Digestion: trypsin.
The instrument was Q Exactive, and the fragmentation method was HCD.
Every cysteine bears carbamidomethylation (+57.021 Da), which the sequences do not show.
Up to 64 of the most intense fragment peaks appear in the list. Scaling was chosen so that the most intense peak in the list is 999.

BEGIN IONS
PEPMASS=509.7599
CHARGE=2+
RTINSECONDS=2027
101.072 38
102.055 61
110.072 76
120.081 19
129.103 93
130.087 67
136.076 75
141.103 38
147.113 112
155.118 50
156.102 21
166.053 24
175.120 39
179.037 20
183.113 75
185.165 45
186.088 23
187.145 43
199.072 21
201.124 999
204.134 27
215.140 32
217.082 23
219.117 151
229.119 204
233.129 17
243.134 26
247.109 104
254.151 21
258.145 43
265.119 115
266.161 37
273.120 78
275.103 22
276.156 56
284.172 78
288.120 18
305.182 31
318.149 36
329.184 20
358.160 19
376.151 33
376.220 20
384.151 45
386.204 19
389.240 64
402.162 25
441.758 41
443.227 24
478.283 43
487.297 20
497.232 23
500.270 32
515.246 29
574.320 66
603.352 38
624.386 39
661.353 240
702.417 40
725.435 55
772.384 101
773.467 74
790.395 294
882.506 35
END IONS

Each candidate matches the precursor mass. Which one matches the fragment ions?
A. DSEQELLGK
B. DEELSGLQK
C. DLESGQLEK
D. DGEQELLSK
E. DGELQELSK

It is C, DLESGQLEK.

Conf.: 99%
Peaks accounted for:
m/z 101.07: imm Q
m/z 102.06: imm E
m/z 129.10: y1-H2O
m/z 130.09: y1-NH3
m/z 147.11: y1
m/z 186.09: int(GQ)
m/z 199.07: int(ES-H2O)
m/z 201.12: a2
m/z 215.14: int(LE-CO)
m/z 217.08: int(ES)
m/z 229.12: b2
m/z 243.13: int(LE)
m/z 258.15: y2-H2O
m/z 273.12: int(SGQ)
m/z 276.16: y2
m/z 358.16: b3
m/z 386.20: int(SGQL)
m/z 389.24: y3
m/z 402.16: int(ESGQ)
m/z 500.27: y4-NH3
m/z 574.32: y5
m/z 661.35: y6
m/z 772.38: y7-H2O
m/z 790.40: y7